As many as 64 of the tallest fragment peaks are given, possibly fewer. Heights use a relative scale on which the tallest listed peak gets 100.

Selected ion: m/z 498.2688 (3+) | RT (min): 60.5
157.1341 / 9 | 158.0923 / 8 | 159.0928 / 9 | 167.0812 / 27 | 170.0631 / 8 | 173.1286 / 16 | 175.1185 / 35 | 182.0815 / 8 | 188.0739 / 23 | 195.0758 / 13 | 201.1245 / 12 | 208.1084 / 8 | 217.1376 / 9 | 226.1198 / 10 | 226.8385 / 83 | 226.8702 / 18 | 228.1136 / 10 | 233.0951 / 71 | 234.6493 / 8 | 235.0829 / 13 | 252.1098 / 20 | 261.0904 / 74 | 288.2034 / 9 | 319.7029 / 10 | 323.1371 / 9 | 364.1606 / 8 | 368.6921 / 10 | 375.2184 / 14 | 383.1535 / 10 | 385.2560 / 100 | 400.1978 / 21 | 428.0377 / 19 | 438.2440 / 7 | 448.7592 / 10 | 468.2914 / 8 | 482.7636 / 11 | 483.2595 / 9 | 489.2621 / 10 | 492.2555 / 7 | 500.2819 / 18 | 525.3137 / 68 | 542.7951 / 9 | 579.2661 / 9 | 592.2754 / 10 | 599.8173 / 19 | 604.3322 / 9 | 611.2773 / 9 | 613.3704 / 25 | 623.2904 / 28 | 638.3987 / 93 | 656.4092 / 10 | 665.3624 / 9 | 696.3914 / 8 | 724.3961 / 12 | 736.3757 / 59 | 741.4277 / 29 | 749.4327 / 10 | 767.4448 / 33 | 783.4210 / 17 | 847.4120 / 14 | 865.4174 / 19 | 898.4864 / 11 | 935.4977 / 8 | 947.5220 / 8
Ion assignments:
| m/z | ion |
|---|---|
| 252.1098 | b2 |
| 599.8173 | b11(2+) |
| 235.0829 | b2-17 |
| 482.7636 | b9(2+) |
| 898.4864 | y8 |
| 383.1535 | b3 |
| 182.0815 | y1 |
Putative peptide: NHMLVGGVRPHLY - 60%

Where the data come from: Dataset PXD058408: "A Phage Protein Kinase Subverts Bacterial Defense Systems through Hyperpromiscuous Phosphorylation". Organism of origin: Escherichia coli. The sample: material: cells. The protein sample was treated with trypsin for digestion. Spectra were acquired by HCD fragmentation.